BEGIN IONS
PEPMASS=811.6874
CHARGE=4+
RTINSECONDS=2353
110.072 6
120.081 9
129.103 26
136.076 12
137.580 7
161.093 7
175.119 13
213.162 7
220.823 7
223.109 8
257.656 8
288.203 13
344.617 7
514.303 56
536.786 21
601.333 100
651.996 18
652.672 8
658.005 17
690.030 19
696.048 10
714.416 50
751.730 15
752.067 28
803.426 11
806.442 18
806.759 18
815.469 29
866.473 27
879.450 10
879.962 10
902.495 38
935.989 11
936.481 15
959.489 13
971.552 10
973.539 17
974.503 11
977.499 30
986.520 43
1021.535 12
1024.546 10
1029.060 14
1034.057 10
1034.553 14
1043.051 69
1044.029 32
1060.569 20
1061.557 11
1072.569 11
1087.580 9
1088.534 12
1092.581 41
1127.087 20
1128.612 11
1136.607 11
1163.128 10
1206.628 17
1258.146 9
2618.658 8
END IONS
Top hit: SLKHMYAQIIDDERGITLVSASTLSPELR
Conf.: 99%
Other candidates: -
Elemental formula: C141H235N39O46S | Calculated monoisotopic mass: 3242.6969 Da | Mass error: +7.3 ppm | Intensity explained: 63% | Neutral mass: 3242.720 Da | Order taken from the database: S1-Q8, I10-G15, P26-E27
Identified fragments:
y1	175.119
y2	288.203
y4	514.303
y4²⁺	257.656
y5	601.333
y6	714.416
y7	815.469
y8	902.495
y9	973.539
y10	1060.569
b8	959.489
b9	1072.569
b9²⁺	536.786
b15²⁺	879.450
b16²⁺	935.989
b17²⁺	986.520
b17³⁺	658.005
b18²⁺	1043.051
b19²⁺	1092.581
y19-NH3²⁺	1021.535
b17-H2O²⁺	977.499
b18-H2O²⁺	1034.057
b18-NH3²⁺	1034.553
b20-H2O²⁺	1127.087
b21-NH3²⁺	1163.128
b22-NH3²⁺	1206.628
int(LV)	213.162
imm. H	110.072
imm. Y	136.076

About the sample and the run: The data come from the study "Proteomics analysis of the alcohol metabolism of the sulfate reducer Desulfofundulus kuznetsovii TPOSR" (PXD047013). Derived from Desulfofundulus sp. TPOSR. The sample: strain: TPOSR (DSM 110707); genome: GCF_011393055.1; material: cells; treatment: lactate (20 mM) as electron donor; time: mid-exponential phase. Enzyme: trypsin. MS/MS on Orbitrap Exploris 480, fragmentation by HCD.